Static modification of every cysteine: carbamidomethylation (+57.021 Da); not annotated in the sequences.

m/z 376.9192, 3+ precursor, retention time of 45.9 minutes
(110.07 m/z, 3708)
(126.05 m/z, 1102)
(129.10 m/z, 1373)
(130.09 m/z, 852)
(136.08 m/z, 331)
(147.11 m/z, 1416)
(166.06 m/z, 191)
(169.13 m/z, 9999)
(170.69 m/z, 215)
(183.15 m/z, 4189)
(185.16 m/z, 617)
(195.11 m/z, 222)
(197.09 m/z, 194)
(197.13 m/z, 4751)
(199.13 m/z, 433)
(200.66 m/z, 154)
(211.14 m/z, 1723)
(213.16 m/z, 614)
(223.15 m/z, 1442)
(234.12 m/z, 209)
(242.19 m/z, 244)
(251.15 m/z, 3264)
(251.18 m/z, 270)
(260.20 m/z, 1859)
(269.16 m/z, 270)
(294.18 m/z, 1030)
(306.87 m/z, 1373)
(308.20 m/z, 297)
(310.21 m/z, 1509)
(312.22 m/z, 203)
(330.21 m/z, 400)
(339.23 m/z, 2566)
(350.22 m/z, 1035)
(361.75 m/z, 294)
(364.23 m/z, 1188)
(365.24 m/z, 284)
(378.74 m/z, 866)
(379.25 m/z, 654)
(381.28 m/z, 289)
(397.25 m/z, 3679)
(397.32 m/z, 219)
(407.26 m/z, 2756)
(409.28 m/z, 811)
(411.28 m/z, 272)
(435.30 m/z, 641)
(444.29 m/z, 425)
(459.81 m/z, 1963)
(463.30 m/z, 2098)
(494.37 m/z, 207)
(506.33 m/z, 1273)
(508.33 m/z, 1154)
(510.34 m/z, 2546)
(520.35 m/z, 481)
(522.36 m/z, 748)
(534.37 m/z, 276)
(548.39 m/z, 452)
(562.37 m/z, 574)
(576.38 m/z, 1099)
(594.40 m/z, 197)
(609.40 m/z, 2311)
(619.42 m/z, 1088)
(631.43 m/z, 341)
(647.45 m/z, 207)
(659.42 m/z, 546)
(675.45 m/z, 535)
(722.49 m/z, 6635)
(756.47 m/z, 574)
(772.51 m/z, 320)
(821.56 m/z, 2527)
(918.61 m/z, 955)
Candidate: LPPVLVLHLK
Match confidence: firm
Mods: none | Chemical formula: C56H97N13O11 | Error: -6.4 ppm | Matched intensity: 87% | Bonds covered: 9 of 9 | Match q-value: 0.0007 | From protein: Ubiquitin carboxyl-terminal hydrolase 10 (USP10, Q14694) | Precursor neutral mass: 1127.736 Da | Stretches of unproven order: none
Fragment matches: 169.13 [int PV-CO] | 722.49 [y6] | 197.13 [int PV] | 183.15 [a2] | 110.07 [H immonium] | 397.25 [y3] | 251.15 [int LH] | 407.26 [b4] | 339.23 [y9 3+] | 510.34 [y4] | 821.56 [y7] | 609.40 [y5] | 463.30 [int LVLH] | 459.81 [y8 2+] | 260.20 [y2] | 211.14 [b2] | 310.21 [int PVL] | 223.15 [int LH-CO] | 147.11 [y1] | 129.10 [y1-H2O] | 306.87 [y8 3+] | 506.33 [int PPVLV] | 364.23 [int LHL] | 508.33 [y9 2+] | 619.42 [b6] | 350.22 [int VLH] | 294.18 [int PPV] | 918.61 [y8] | 130.09 [y1-NH3] | 409.28 [int PVLV] | 522.36 [int PVLVL] | 185.16 [int VL-CO] | 213.16 [int VL] | 659.42 [int PVLVLH] | 520.35 [b5] | 199.13 [y3 2+] | 308.20 [b3] | 361.75 [y6 2+] | 411.28 [y7 2+] | 242.19 [y2-H2O] | 195.11 [int PP]

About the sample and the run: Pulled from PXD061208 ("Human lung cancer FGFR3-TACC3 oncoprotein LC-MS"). Species of origin: Homo sapiens. The study looks for interaction partners that may mediate oncogenesis driven by the FGFR3-TACC3 fusion in lung cancer. FLAG immunoprecipitates from A549 cells expressing FGFR3 or one of two FGFR3-TACC3 fusion variants (FTS, FTL) were analysed by label-free quantitative proteomics. Recorded for this sample: strain: A549; material: cell lysate immunoprecipitate; extract: anti-FLAG immunoprecipitation. Digestion: trypsin. These are HCD spectra acquired on Orbitrap Exploris 480.